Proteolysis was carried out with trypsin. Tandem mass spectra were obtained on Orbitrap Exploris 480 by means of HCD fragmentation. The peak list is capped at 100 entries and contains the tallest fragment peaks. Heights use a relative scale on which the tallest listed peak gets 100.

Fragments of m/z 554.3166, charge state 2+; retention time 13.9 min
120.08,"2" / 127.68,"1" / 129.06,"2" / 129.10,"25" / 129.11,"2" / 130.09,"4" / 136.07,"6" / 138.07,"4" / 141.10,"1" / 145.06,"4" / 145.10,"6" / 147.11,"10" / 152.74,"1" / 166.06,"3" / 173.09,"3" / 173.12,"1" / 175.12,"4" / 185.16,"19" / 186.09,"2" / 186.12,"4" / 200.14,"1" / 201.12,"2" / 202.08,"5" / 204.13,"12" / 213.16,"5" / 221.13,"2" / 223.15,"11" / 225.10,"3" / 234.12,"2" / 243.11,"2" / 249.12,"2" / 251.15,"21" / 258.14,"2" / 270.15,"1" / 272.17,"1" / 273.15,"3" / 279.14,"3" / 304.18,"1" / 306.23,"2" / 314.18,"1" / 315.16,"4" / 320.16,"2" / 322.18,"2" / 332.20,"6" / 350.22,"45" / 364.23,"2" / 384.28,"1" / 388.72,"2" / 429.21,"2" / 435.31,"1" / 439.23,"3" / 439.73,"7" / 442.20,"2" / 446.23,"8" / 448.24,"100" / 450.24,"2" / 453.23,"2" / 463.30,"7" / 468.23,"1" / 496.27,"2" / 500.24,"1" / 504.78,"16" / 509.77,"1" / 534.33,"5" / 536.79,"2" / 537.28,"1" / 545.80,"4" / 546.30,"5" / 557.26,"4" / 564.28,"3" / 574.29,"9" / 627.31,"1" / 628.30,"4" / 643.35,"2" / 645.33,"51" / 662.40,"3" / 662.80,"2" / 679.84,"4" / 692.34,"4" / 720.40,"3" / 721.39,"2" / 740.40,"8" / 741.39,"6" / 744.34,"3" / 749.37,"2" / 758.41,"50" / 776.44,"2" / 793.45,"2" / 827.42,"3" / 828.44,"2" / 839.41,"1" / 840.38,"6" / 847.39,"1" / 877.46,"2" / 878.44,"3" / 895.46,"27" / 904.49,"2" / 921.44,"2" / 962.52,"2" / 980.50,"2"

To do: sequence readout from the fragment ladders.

The uncharged mass of the precursor at m/z 554.3166 (2+) is 1106.619 Da.

y ladder as read from the C-terminus, with water plus a proton (19.018) as the base:
y1 147.11: +128.09 = K
y2 204.13: +57.02 = G
y4 446.23: +242.10 = a gap, perhaps N + Q
y5 574.29: +128.06 = Q
y6 645.33: +71.04 = A
y7 758.41: +113.08 = L/I
y8 895.46: +137.05 = H
Mass difference, last y ion to MH+: 212.17 = a gap, perhaps L/I + V

b series (read from the N-terminus; start 1.007, a proton):
b2 213.16: +212.15 = a gap, perhaps L/I + V
b3 350.22: +137.06 = H
b4 463.30: +113.08 = L/I
b5 534.33: +71.03 = A
b6 662.40: +128.07 = Q
b7 776.44: +114.04 = N
b8 904.49: +128.05 = Q
Step from the last b ion to MH+ less water: 185.13 = a gap, perhaps G + K

Partial sequence: <gap 212.15>HLAQNQGK. Read L as L or I.

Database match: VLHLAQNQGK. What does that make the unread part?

Gap 212.15 -> VL (212.152)
The peptide's calculated mass is 1106.620 Da.

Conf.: 0.99
Labelled peaks: {"y1-H2O": 129.10, "y1-NH3": 130.09, "y1": 147.11, "a2": 185.16, "int. QG": 186.09, "y2-H2O": 186.12, "y2": 204.13, "b2": 213.16, "int. LH-CO": 223.15, "int. QN": 243.11, "int. LH": 251.15, "y3-H2O": 314.18, "y3-NH3": 315.16, "int. HLA": 322.18, "b3": 350.22, "int. LHL": 364.23, "b7^2": 388.72, "y4-NH3": 429.21, "a4": 435.31, "y8-NH3^2": 439.73, "int. AQNQ": 442.20, "y4": 446.23, "y8^2": 448.24, "int. HLAQ": 450.24, "b4": 463.30, "y9^2": 504.78, "b5": 534.33, "precursor-NH3^2": 545.80, "precursor-NH3^2 13C": 546.30, "y5-NH3": 557.26, "y5": 574.29, "y6-NH3": 628.30, "y6": 645.33, "b6": 662.40, "y7-NH3": 741.39, "y7": 758.41, "b7": 776.44, "y8-NH3": 878.44, "y8": 895.46, "b8": 904.49}